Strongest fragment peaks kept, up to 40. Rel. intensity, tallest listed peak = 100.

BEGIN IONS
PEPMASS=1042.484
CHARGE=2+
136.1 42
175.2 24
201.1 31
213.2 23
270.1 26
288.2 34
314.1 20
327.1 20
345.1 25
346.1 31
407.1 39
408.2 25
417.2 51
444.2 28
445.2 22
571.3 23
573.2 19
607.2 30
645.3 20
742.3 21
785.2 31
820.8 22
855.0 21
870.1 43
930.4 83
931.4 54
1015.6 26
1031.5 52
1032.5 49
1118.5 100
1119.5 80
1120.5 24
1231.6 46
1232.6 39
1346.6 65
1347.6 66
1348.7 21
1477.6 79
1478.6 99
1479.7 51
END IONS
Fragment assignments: 175.2 (y1 +R), 288.2 (y2 +I), 417.2 (y3 +E), 645.3 (y5 +LD), 930.4 (y9), 1031.5 (y10 +T), 1118.5 (y11 +S), 1231.6 (y12 +L), 1346.6 (y13 +D), 1477.6 (y14 +M), 407.1 (b4), 607.2 (b6 +TV), 270.1 (y2-H2O), 742.3 (y6-NH3), 931.4 (y9 iso1), 1119.5 (y11 iso1), 1232.6 (y12 iso1), 1347.6 (y13 iso1)
Candidate: YGADTVMDLSTGGGNLDEIR [near certain, 99%]
PTMs: none
Bond coverage: 11 of 19
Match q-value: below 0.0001
Protein: Phosphomethylpyrimidine synthase (thiC, Q111Z9)
Residues the ladder does not order: Y1-D4, T5-V6, G12-N15, L16-D17

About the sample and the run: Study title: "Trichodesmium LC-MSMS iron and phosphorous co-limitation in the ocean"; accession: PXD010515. The sample was taken from Trichodesmium erythraeum IMS101. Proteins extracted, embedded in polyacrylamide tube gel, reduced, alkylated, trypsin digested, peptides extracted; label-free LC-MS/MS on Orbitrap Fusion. Experimental condition: strain: IMS101. The digest was prepared with trypsin. These spectra were measured on Orbitrap Fusion. MS2 resolution: low (0.5 m/z tolerance).